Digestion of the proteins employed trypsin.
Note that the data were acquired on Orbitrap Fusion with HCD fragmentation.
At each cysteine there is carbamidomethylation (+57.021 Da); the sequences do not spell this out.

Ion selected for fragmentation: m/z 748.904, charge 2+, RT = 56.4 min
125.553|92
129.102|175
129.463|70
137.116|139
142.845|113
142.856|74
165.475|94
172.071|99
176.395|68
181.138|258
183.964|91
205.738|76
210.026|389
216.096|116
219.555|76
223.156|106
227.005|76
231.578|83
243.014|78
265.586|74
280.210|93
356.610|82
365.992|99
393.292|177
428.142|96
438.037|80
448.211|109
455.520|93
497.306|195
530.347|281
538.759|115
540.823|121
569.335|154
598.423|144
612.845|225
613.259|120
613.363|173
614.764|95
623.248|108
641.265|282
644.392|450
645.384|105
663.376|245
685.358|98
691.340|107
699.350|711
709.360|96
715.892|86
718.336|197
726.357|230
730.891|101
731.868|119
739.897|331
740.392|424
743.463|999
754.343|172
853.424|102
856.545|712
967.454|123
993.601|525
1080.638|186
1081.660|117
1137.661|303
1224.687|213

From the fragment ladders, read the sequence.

With m/z 748.904 and charge 2+, the precursor has a neutral mass of 1495.793 Da.

In the y series, reading runs from the C-terminus and begins at water plus a proton (19.018):
y1 181.138: +162.120 = R(+6.02)
y2 280.210: +99.072 = V
y3 393.292: +113.082 = L/I
y4 530.347: +137.055 = H
y5 644.392: +114.045 = N
y6 743.463: +99.071 = V
y7 856.545: +113.082 = L/I
y8 993.601: +137.056 = H
y9 1080.638: +87.037 = S
y10 1137.661: +57.023 = G
y11 1224.687: +87.026 = S
The whole peptide (MH+) lies 272.11 above the last y ion, matching unidentified residues

b series, read from the N-terminus, starting from a proton (1.007):
b2 172.071: +171.064 = possibly G + N
b ion 641.265: +469.194 = unidentified residues
b ion 754.343: +113.078 = L/I
b ion 853.424: +99.081 = V
b ion 967.454: +114.030 = N

Joining the ladders at b 172.071 and y 1224.687: 101.05 = T

From these steps alone: [171.064 Da]TSGSHLVNHLVR[+6.0201]. I and L are not distinguished.

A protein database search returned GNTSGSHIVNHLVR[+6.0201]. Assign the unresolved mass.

- GN: calculated 171.064, observed 171.064
Total: 1495.795 Da calculated, 1495.793 Da from the precursor.

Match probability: 0.99
Fragment ions: 181.14 [y1+]; 280.21 [y2+]; 393.29 [y3+]; 530.35 [y4+]; 644.39 [y5+]; 743.46 [y6+]; 856.55 [y7+]; 993.60 [y8+]; 497.31 [y8++]; 1080.64 [y9+]; 540.82 [y9++]; 1137.66 [y10+]; 569.34 [y10++]; 1224.69 [y11+]; 612.85 [y11++]; 663.38 [y12++]; 172.07 [b2+]; 641.27 [b7+]; 754.34 [b8+]; 853.42 [b9+]; 967.45 [b10+]; 623.25 [b7-H2O+]; 726.36 [a8+]; 739.90 [p-H2O++]; 740.39 [p-NH3++]; 216.10 [int. NT]